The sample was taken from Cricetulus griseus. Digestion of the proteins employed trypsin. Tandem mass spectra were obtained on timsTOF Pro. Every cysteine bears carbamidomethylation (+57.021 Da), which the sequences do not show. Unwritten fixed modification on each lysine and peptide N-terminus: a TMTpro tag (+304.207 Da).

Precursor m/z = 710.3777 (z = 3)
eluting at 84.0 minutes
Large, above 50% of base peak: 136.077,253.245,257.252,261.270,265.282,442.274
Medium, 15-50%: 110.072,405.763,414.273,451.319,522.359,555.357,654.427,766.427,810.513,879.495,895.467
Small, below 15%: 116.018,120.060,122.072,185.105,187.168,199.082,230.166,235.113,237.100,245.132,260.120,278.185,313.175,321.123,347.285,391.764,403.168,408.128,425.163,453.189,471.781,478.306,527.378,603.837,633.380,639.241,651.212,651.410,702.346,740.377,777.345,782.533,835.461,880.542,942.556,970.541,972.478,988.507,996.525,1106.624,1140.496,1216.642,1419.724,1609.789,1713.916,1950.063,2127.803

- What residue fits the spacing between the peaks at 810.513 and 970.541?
  The peaks are 160.028 apart, matching cysteine (C) with carbamidomethylation with residue mass 160.031.

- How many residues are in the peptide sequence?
  13 amino acid residues.

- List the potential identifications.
  1. HLVGVCYTEDEAK	high, 99%

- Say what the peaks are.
  442.274	b1
136.077	Y immonium
555.357	b2
110.072	H immonium
522.359	y2
766.427	y4
895.467	y5
810.513	b5
414.273	a1
405.763	b5^2
451.319	y1
654.427	b3
651.410	y3
996.525	y6
1216.642	b8-H2O
970.541	b6
278.185	b2^2
942.556	a6
633.380	y3-H2O

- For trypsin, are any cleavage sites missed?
  None were missed.

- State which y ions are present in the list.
  y1, y2, y3, y4, y5 and y6.